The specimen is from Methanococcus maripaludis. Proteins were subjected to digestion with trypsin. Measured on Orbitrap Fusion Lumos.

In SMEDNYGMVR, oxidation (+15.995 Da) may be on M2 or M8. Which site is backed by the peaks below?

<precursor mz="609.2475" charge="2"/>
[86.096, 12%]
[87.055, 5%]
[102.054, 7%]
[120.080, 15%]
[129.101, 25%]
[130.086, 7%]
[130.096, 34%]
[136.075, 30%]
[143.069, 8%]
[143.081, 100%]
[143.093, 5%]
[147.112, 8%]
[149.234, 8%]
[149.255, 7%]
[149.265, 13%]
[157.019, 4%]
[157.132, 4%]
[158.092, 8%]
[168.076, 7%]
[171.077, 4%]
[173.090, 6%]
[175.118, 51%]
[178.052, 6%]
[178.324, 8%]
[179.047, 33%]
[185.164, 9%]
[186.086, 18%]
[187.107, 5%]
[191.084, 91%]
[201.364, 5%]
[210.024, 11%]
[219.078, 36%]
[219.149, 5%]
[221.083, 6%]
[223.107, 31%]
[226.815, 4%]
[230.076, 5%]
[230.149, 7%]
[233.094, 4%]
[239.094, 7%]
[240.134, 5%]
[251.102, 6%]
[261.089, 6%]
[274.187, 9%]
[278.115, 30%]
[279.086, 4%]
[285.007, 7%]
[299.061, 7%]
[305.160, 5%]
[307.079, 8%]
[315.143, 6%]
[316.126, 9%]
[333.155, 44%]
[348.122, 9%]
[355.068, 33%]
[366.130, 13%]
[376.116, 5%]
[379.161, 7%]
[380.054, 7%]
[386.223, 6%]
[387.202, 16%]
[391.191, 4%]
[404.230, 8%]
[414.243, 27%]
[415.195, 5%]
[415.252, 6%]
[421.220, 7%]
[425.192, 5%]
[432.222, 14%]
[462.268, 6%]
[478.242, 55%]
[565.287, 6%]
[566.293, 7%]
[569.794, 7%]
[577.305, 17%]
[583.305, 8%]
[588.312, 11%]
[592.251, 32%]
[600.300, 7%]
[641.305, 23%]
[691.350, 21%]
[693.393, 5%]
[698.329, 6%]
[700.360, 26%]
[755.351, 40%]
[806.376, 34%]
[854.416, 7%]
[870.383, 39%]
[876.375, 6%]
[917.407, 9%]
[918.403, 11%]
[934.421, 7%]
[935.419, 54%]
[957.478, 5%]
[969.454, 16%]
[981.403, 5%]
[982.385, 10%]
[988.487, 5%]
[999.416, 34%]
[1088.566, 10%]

Checked against y4 at 478.242, y6 at 755.351 and y7 at 870.383: M8 fits, no fit for M2. The location is M8: SMEDNYGM[+15.9949]VR.

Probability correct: 99%
Matched peaks:
| m/z | ion |
|---|---|
| 175.118 | y1 |
| 274.187 | y2 |
| 421.220 | y3 |
| 478.242 | y4 |
| 641.305 | y5 |
| 755.351 | y6 |
| 870.383 | y7 |
| 999.416 | y8 |
| 219.078 | b2 |
| 348.122 | b3 |
| 158.092 | y1-NH3 |
| 414.243 | y4-CH4SO |
| 577.305 | y5-CH4SO |
| 691.350 | y6-CH4SO |
| 806.376 | y7-CH4SO |
| 935.419 | y8-CH4SO |
| 981.403 | y8-H2O |
| 982.385 | y8-NH3 |
| 191.084 | a2 |
| 376.116 | int. MED |
| 87.055 | imm N |
| 102.054 | imm E |
| 136.075 | imm Y |